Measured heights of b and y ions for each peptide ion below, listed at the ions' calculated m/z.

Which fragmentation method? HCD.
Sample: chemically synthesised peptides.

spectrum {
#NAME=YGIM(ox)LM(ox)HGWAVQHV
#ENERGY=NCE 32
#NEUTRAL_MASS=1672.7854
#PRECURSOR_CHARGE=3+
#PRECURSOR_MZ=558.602
peak_mz & norm. int. [%] & annotation \\
255.145 & 100 & y2 \\
755.868 & 41 & y13++ \\
670.816 & 39 & y11++ \\
221.092 & 34 & b2 \\
553.309 & 30 & y5 \\
796.410 & 26 & y7 \\
597.298 & 23 & y10++ \\
933.469 & 20 & y8 \\
467.238 & 16 & y8++ \\
383.204 & 16 & y3 \\
482.272 & 13 & y4 \\
739.389 & 13 & y6 \\
334.176 & 11 & b3 \\
1193.588 & 11 & y10 \\
596.768 & 11 & b10++ \\
540.756 & 10 & y9++ \\
727.358 & 10 & y12++ \\
481.212 & 10 & b4 \\
118.086 & 7 & y1 \\
439.699 & 6 & b7++ \\
561.249 & 5 & b9++ \\
594.296 & 5 & b5 \\
646.302 & 5 & b11++ \\
1080.504 & 4 & y9 \\
710.331 & 3 & b12++ \\
468.209 & 2 & b8++ \\
}

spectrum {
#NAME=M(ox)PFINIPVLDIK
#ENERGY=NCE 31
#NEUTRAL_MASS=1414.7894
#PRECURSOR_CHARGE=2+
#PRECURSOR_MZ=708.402
peak_mz & norm. int. [%] & annotation \\
684.429 & 100 & y6 \\
911.556 & 54 & y8 \\
260.197 & 44 & y2 \\
1024.640 & 35 & y9 \\
392.164 & 34 & b3 \\
245.095 & 31 & b2 \\
732.375 & 25 & b6 \\
147.113 & 20 & y1 \\
1171.708 & 19 & y10 \\
797.513 & 18 & y7 \\
375.224 & 16 & y3 \\
488.308 & 16 & y4 \\
634.884 & 11 & y11++ \\
619.291 & 10 & b5 \\
505.248 & 9 & b4 \\
1268.761 & 6 & y11 \\
1156.607 & 5 & b10 \\
928.496 & 4 & b8 \\
587.376 & 3 & y5 \\
1041.580 & 1 & b9 \\
342.718 & 1 & y6++ \\
}

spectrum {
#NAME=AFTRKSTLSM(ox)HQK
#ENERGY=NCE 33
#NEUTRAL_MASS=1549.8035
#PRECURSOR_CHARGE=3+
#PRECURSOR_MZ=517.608
peak_mz & norm. int. [%] & annotation \\
666.856 & 100 & y11++ \\
646.298 & 82 & y5 \\
147.113 & 60 & y1 \\
638.827 & 47 & b11++ \\
740.390 & 42 & y12++ \\
412.230 & 38 & y3 \\
219.113 & 34 & b2 \\
275.171 & 33 & y2 \\
702.856 & 31 & b12++ \\
346.198 & 24 & b6++ \\
604.357 & 24 & b5 \\
616.332 & 22 & y10++ \\
759.382 & 17 & y6 \\
}